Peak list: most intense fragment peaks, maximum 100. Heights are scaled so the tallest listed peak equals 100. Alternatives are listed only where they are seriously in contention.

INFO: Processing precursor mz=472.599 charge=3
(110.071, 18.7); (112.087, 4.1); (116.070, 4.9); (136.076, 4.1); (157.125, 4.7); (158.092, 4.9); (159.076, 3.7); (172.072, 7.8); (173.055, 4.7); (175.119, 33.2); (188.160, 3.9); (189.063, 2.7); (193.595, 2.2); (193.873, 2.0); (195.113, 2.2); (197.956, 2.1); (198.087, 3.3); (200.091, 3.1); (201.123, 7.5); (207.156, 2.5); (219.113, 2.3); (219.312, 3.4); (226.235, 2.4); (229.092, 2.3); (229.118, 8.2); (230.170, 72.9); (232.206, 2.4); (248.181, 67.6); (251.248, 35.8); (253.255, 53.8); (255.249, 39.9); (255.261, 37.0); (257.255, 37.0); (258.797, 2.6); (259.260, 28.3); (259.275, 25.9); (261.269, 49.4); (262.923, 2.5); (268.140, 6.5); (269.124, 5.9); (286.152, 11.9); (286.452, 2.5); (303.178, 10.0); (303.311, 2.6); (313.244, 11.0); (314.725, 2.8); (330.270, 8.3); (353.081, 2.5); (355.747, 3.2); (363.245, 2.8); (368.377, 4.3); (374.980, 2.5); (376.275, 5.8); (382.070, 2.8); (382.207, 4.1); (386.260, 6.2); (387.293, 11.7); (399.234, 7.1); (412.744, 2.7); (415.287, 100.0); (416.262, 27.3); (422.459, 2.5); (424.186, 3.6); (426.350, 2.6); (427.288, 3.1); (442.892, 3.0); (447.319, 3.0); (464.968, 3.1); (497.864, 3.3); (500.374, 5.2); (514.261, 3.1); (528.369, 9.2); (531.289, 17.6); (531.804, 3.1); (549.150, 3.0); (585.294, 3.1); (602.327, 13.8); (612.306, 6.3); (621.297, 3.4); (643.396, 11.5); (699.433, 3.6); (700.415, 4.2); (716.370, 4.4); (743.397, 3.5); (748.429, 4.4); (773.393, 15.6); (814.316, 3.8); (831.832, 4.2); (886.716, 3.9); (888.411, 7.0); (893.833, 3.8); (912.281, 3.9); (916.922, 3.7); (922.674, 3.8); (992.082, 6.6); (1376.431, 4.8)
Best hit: GK(tmt)LDGNADLQR, probability 0.99
Modifications: a TMT 6/10/11-plex tag on K2
Elemental formula: C56[13C]4H103N18[15N]O20
Monoisotopic mass: 1414.7731 Da
Intensity explained: 37%
Bond coverage: 9 of 10
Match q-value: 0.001
Observed mass: 1414.775 Da
Order not fixed by the main ion series: G1-K2
Interpreted peaks: 112.087 is immonium R-NH3; 158.092 is y1-NH3; 175.119 is y1; 230.170 is whole tag; 286.152 is y2-NH3; 303.178 is y2; 387.293 is a2; 399.234 is y3-NH3; 415.287 is b2; 416.262 is y3; 500.374 is a3; 514.261 is y4-NH3; 528.369 is b3; 531.289 is y4; 585.294 is y5-NH3; 602.327 is y5; 643.396 is b4; 700.415 is b5; 716.370 is y6; 773.393 is y7; 888.411 is y8

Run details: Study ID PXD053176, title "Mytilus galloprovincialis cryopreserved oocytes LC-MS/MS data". Organism(s): Mytilus galloprovincialis. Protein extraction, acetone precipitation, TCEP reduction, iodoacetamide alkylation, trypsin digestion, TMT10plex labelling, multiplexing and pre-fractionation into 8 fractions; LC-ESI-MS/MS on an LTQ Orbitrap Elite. The sample: material: oocytes; multiplexed conditions: seawater control, DMSO 1.5 M, ethylene glycol 1.5 M, each cryoprotectant with flash freezing or monitored slow freezing; fraction: 8. Digestion: trypsin. Instrument: LTQ Orbitrap Elite.